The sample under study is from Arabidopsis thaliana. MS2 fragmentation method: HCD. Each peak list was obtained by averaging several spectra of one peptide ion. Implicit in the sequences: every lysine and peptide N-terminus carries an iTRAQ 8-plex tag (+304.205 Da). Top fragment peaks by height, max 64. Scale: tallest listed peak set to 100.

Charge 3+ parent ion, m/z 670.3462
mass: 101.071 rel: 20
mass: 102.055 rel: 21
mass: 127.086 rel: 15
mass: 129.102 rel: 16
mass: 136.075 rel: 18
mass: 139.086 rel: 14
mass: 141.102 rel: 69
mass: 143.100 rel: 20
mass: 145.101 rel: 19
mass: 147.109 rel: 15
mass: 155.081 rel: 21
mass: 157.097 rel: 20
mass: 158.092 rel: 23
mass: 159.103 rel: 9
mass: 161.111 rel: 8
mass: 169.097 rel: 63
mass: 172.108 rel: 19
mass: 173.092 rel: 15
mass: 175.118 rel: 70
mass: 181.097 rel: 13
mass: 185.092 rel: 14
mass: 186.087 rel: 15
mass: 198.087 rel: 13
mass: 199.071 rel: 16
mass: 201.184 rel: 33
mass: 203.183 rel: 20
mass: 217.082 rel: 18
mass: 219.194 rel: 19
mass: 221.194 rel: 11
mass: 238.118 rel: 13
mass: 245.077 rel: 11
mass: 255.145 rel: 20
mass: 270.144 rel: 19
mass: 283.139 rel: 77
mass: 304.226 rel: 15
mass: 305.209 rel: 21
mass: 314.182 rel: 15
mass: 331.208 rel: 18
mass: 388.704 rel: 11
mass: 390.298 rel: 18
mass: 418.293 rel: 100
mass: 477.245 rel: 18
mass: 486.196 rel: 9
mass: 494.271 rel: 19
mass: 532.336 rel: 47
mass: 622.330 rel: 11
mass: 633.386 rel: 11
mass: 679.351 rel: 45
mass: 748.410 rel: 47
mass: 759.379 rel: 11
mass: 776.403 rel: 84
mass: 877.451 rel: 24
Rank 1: LNTDESPATPGQYGVR
How sure: firm
Monoisotopic mass: 2008.0168 Da | Matched intensity: 79% | Backbone bonds with an ion: 11 of 15 | Protein: Thioredoxin M1, chloroplastic (At1g03680, O48737)
Marked peaks:
* 101.071 = immonium Q
* 102.055 = immonium E
* 127.086 = int(PG-CO)
* 129.102 = int(GV-CO)
* 136.075 = immonium Y
* 141.102 = int(PA-CO)
* 155.081 = int(PG)
* 157.097 = int(GV)
* 158.092 = y1-NH3+
* 169.097 = int(PA)
* 173.092 = int(AT)
* 175.118 = y1+
* 185.092 = int(SP)
* 186.087 = int(GQ)
* 199.071 = int(TD-H2O)
* 217.082 = int(TD)
* 245.077 = int(DE)
* 270.144 = int(PAT)
* 283.139 = int(PGQ)
* 305.209 = intact tag
* 314.182 = y3-NH3+
* 331.208 = y3+
* 388.704 = y7++
* 390.298 = a1+
* 418.293 = b1+
* 477.245 = y4-NH3+
* 494.271 = y4+
* 532.336 = b2+
* 622.330 = y5+
* 633.386 = b3+
* 679.351 = y6+
* 748.410 = b4+
* 759.379 = y7-NH3+
* 776.403 = y7+
* 877.451 = b5+